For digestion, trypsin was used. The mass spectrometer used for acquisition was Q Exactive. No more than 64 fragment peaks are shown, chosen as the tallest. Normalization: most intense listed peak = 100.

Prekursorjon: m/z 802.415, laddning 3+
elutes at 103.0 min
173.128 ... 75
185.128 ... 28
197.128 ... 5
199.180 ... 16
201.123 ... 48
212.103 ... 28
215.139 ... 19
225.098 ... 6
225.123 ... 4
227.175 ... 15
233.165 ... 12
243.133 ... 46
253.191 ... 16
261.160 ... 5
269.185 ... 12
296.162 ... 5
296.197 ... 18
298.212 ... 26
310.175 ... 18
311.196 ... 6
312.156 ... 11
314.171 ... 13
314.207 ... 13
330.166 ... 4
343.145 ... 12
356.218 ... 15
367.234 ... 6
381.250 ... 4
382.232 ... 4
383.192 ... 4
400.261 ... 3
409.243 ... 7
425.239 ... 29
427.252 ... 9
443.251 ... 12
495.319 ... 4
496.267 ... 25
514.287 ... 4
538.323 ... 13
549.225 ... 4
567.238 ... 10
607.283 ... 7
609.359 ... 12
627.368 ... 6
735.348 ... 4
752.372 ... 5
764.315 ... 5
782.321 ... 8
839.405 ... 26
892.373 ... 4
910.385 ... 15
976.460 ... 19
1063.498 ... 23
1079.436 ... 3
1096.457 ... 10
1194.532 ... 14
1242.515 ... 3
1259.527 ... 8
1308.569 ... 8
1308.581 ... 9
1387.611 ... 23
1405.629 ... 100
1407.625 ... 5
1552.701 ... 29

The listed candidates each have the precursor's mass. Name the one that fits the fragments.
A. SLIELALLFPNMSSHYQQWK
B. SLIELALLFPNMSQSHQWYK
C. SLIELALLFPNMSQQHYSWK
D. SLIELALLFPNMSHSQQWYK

SLIELALLFPNMSHSQQWYK, listed as D.

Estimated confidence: confident, 99%
Peak assignments: y2 310.175, y5 752.372, y6 839.405, y7 976.460, y8 1063.498, y9 1194.532, y10 1308.581, y11 1405.629, y12 1552.701, b2 201.123, b3 314.207, b4 443.251, b6 627.368, y4-NH3 607.283, y5-NH3 735.348, y11-H2O 1387.611, b3-H2O 296.197, b4-H2O 425.239, b5-H2O 538.323, b6-H2O 609.359, a2 173.128, internal LA 185.128, internal LI-CO 199.180, internal PN 212.103, internal IE-CO 215.139, internal SH 225.098, internal IE-H2O 225.123, internal LI 227.175, internal LF-CO 233.165, internal IE 243.133, internal LF 261.160, internal ELA-H2O 296.162, internal LAL 298.212, internal ELA 314.171, internal PNM 343.145, internal LIE 356.218, internal IELA 427.252, internal PNMSH 567.238